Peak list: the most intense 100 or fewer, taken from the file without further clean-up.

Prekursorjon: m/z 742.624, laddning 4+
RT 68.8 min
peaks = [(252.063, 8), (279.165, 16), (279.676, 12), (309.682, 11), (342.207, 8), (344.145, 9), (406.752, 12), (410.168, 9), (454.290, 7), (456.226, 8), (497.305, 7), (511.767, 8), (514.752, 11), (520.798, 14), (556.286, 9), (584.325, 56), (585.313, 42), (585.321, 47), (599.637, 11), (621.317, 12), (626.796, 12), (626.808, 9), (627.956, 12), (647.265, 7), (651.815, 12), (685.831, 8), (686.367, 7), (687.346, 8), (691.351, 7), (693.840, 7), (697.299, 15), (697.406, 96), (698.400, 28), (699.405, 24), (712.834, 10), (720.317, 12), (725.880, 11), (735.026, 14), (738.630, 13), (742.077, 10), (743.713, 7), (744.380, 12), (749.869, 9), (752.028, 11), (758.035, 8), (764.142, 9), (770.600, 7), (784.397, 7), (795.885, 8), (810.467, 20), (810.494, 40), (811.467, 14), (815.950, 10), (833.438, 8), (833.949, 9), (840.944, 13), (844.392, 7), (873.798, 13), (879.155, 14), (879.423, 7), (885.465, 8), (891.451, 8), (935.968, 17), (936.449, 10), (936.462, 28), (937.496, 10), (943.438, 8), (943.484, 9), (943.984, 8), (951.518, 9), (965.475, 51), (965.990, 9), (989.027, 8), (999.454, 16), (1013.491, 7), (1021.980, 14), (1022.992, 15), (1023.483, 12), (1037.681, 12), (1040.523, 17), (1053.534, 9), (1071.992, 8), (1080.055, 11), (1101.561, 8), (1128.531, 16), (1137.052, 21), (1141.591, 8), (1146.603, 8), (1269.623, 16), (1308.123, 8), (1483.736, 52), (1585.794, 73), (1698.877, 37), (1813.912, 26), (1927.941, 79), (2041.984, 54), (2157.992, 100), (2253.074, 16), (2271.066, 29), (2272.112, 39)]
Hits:
#1 KPLNMILDDGGDLTNMVFDKYPELTK (90%)
Modifications: none
Formula: C132H211N31O42S2
Matched intensity: 42%
Bond coverage: 10 of 25
From protein: Adenosylhomocysteinase (ahcY, A0A3M7TG64)
Position in protein: 128-153
Taxon: Chryseobacterium nematophagum
Neutral mass: 2966.467 Da
Residues whose order the peaks leave open: K1-M5, N15-K26
Ion assignments: 1585.794 [y13]; 1698.877 [y14]; 1813.912 [y15]; 935.968 [y16²⁺]; 1927.941 [y17]; 1021.980 [y18²⁺]; 2157.992 [y19]; 2271.066 [y20]; 584.325 [b5]; 697.406 [b6]; 810.494 [b7]; 1269.623 [b12]; 1483.736 [b14]; 784.397 [y13-H2O²⁺]; 840.944 [y14-H2O²⁺]; 1013.491 [y18-NH3²⁺]; 2253.074 [y20-H2O]; 511.767 [b9-H2O²⁺]; 626.796 [b12-NH3²⁺]; 344.145 [internal-LDD]; 456.226 [internal-PLNM]; 936.462 [y16²⁺ M+1]

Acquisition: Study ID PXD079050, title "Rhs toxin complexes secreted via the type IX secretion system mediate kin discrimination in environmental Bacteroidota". Biological source: Chryseobacterium nematophagum. Experimental condition: material: culture supernatant (secreted proteins); genotype: wild type; time: overnight culture; extract: TCA precipitation. The peptides result from digestion with trypsin. Analysis was carried out on timsTOF HT.